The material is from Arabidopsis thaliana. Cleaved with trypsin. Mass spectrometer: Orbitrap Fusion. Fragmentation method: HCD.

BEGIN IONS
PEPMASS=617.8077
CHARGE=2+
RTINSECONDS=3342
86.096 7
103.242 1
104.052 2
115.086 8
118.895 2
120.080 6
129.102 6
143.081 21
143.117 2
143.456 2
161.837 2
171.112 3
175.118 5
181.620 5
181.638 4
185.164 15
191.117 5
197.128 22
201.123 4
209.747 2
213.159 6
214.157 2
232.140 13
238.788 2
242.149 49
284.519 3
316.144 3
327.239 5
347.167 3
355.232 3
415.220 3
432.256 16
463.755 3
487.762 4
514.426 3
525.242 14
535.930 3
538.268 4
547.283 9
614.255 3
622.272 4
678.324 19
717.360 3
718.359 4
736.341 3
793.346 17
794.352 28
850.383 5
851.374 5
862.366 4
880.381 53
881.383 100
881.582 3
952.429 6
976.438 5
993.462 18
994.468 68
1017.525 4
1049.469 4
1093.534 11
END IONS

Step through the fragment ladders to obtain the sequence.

The precursor appears at m/z 617.8077 with charge 2+; its neutral mass is 1233.601 Da.

y ladder from the C-terminus, baseline water + proton = 19.018:
y1 175.118: +156.100 = R
y2 232.140: +57.022 = G
y4 432.256: +200.116 = maybe L/I + S, or T + V; order not shown
y5 547.283: +115.027 = D
y6 678.324: +131.041 = M
y7 793.346: +115.022 = D
y8 880.381: +87.035 = S
y9 993.462: +113.081 = L/I
Difference between MH+ and the last y ion: 241.15 = maybe L/I + Q; order not shown

The b ladder begins at 1.007 (a proton) and is read from the N-terminus:
b2 143.081: +142.074 = possibly A + A
b3 242.149: +99.068 = V
b4 355.232: +113.083 = L/I

Together the steps give (142.074 Da)VLSDMD(200.116 Da)GR, with each open stretch written as its mass. Each L may be isoleucine.

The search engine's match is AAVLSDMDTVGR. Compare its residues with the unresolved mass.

142.074: AA, 142.074 by calculation
200.116: TV, 200.116 by calculation
Total: 1233.602 Da calculated, 1233.601 Da from the precursor.

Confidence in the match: confident
Peak assignments: 175.118 [y1] | 232.140 [y2] | 432.256 [y4] | 547.283 [y5] | 678.324 [y6] | 793.346 [y7] | 880.381 [y8] | 993.462 [y9] | 143.081 [b2] | 242.149 [b3] | 355.232 [b4] | 862.366 [y8-H2O] | 976.438 [y9-NH3] | 115.086 [a2] | 214.157 [a3] | 327.239 [a4] | 143.117 [internal-AV-CO] | 171.112 [internal-AV] | 185.164 [internal-VL-CO] | 201.123 [internal-LS] | 213.159 [internal-VL] | 415.220 [internal-VLSD] | 86.096 [L/I immonium] | 104.052 [M immonium]